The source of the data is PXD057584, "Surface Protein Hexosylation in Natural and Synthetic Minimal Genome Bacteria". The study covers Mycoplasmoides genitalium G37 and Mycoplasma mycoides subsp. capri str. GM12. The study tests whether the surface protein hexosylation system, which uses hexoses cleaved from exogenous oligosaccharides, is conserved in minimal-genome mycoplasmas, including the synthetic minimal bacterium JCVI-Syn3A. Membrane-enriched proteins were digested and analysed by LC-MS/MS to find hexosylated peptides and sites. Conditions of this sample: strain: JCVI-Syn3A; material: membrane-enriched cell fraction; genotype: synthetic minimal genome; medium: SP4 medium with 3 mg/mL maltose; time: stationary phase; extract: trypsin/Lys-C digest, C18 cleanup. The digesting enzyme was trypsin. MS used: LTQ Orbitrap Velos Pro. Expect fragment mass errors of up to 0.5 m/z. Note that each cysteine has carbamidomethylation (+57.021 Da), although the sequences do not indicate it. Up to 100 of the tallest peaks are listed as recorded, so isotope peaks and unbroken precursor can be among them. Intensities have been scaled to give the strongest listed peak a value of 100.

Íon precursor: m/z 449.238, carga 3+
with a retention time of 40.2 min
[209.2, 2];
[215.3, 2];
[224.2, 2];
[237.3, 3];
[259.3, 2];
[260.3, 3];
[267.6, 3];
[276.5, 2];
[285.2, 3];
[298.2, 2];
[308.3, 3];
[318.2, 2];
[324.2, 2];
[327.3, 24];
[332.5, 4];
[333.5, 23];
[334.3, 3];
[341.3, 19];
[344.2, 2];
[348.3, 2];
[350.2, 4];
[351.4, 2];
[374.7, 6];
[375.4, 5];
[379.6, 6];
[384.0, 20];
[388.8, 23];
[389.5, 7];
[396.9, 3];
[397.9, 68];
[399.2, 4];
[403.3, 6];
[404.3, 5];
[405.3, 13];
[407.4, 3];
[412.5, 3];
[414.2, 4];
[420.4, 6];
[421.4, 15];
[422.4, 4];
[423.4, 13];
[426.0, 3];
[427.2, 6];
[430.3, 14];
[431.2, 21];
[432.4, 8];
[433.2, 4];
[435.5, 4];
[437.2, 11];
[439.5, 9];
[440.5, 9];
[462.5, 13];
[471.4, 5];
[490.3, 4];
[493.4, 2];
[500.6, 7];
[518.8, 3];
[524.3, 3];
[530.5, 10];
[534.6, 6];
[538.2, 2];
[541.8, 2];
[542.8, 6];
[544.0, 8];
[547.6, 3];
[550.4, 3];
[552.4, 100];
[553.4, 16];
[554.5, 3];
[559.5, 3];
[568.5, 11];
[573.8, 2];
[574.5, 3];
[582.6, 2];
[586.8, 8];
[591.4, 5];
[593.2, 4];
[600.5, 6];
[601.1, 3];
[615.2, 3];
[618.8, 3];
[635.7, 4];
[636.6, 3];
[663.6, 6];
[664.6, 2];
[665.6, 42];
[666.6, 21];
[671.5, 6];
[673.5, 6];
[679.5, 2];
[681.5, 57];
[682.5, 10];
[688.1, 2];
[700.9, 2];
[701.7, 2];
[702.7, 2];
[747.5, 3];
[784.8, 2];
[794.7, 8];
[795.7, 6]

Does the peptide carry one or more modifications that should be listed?
The answer is no.

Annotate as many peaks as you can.
260.3 y2, 333.5 y5^2+, 341.3 b6^2+, 397.9 b7^2+, 405.3 y3-H2O, 423.4 y3, 462.5 b8^2+, 544.0 b9^2+, 552.4 y4, 553.4 y4 isotope, 568.5 b5, 665.6 y5, 666.6 y5 isotope, 681.5 b6, 682.5 b6 isotope

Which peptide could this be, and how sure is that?
EHVSDLLEYLK
Estimated confidence: firm
Other possibilities: none

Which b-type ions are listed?
b5, b6, b7, b8 and b9.